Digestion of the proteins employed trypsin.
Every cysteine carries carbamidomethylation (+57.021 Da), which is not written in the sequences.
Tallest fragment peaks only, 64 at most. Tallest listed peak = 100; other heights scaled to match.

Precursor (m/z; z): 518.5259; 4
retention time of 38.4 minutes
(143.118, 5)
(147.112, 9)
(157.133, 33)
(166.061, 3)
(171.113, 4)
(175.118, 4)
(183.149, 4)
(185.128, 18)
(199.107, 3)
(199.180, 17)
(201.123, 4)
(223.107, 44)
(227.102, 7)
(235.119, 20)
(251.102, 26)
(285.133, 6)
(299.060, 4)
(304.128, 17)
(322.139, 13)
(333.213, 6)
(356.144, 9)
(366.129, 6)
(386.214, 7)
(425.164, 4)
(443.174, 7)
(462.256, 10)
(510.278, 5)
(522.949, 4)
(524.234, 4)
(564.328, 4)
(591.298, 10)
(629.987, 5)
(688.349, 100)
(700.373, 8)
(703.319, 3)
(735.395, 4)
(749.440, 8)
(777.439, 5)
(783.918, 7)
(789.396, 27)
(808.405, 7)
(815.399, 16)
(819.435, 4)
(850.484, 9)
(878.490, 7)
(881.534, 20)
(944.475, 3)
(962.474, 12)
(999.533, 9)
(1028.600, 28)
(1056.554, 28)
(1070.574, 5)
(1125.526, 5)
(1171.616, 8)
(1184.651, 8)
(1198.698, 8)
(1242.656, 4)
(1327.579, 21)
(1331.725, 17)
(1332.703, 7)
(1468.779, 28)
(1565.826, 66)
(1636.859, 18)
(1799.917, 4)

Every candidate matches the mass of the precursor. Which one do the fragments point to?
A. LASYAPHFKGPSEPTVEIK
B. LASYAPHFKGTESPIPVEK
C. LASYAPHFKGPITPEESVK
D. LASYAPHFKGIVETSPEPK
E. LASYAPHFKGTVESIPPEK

Best fit: C

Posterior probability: 99%
Ion assignments: 688.349 is y6+, 1565.826 is y14+, 223.107 is internal-SY-CO, 157.133 is a2+, 1056.554 is y10+, 1468.779 is y13+, 789.396 is y7+, 251.102 is internal-SY, 235.119 is internal-PH, 1636.859 is y15+, 185.128 is b2+, 304.128 is internal-ASY-H2O, 1331.725 is y12+, 322.139 is internal-ASY, 591.298 is y5+, 462.256 is y4+, 999.533 is y9+, 356.144 is internal-PEE, 147.112 is y1+, 1184.651 is y11+, 227.102 is internal-PE, 443.174 is internal-PEES, 333.213 is y3+, 285.133 is internal-HF, 510.278 is internal-PHFK, 1799.917 is y16+, 171.113 is internal-TP-CO, 199.107 is internal-TP